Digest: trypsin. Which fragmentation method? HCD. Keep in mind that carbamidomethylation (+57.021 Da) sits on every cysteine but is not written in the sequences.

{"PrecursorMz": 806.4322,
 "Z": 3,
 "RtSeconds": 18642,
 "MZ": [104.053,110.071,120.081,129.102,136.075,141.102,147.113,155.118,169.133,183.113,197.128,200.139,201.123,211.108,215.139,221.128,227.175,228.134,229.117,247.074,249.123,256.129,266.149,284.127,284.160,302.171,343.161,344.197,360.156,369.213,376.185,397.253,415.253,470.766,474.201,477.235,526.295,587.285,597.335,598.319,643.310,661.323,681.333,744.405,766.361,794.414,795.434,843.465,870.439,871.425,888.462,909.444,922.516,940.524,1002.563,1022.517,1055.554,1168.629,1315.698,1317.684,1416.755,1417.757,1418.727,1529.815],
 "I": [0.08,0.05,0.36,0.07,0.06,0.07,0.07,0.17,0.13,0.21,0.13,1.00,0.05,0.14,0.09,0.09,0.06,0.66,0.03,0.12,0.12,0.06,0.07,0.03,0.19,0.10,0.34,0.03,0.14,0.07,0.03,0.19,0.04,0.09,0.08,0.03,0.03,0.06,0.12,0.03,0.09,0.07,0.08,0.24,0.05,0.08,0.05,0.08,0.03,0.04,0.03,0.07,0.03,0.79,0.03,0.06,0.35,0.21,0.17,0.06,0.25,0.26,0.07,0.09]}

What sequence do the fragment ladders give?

The precursor appears at m/z 806.4322 with charge 3+; its neutral mass is 2416.275 Da.

y series | from C-terminus | start H2O + H+ (19.018):
y1 147.113: +128.095 = K
y3 397.253: +250.140 = a gap, perhaps H + L/I
y4 526.295: +129.042 = E
y5 597.335: +71.040 = A
y6 744.405: +147.070 = F
y7 843.465: +99.060 = V
y8 940.524: +97.059 = P
y9 1055.554: +115.030 = D
y10 1168.629: +113.075 = L/I
y11 1315.698: +147.069 = F
y12 1416.755: +101.057 = T
The gap from the last y ion to the whole peptide (MH+) is 1000.53, which corresponds to a gap, not read here

b ladder as read from the N-terminus, with a proton (1.007) as the base:
b2 228.134: +227.127 = a gap, perhaps A + R, or L/I + N, or Q + V
b3 343.161: +115.027 = D
b4 474.201: +131.040 = M
b5 587.285: +113.084 = L/I
b 888.462: +301.177 = a gap, not read here

b 888.462 plus y 1416.755 differs from the neutral mass plus two protons by 113.07 = L/I

Result: <gap 227.127>DML<gap 301.177>LTFLDPVFAE<gap 250.140>K, incomplete where a mass is shown. Any L could be I.

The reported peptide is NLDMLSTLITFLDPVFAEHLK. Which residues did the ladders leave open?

227.127 Da is NL, whose residues add up to 227.127.
301.177 Da is STL, whose residues add up to 301.164.
250.140 Da is HL, whose residues add up to 250.143.
Whole peptide: calculated 2416.271 Da, measured 2416.275.

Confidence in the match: 99%
Assignments: 147.113 (y1 +K), 397.253 (y3 +HL), 526.295 (y4 +E), 597.335 (y5 +A), 744.405 (y6 +F), 843.465 (y7 +V), 940.524 (y8 +P), 470.766 (y8(2+)), 1055.554 (y9 +D), 1168.629 (y10 +L), 1315.698 (y11 +F), 1416.755 (y12 +T), 1529.815 (y13 +I), 228.134 (b2 +NL), 343.161 (b3 +D), 474.201 (b4 +M), 587.285 (b5 +L), 888.462 (b8 +STL), 129.102 (y1-H2O), 922.516 (y8-H2O), 211.108 (b2-NH3), 870.439 (b8-H2O), 871.425 (b8-NH3), 200.139 (a2), 169.133 (int(PV-CO)), 183.113 (int(LS-H2O)), 197.128 (int(PV)), 201.123 (int(LS)), 215.139 (int(TL)), 221.128 (int(TF-CO)), 227.175 (int(LI)), 229.117 (int(LD)), 247.074 (int(DM)), 249.123 (int(TF)), 284.160 (int(LST-H2O)), 302.171 (int(LST)), 344.197 (int(PVF)), 360.156 (int(LDM)), 376.185 (int(FLD)), 415.253 (int(LSTL)), 477.235 (int(TFLD)), 681.333 (int(PVFAEH)), 104.053 (imm M), 110.071 (imm H), 120.081 (imm F), 1417.757 (y12 iso1)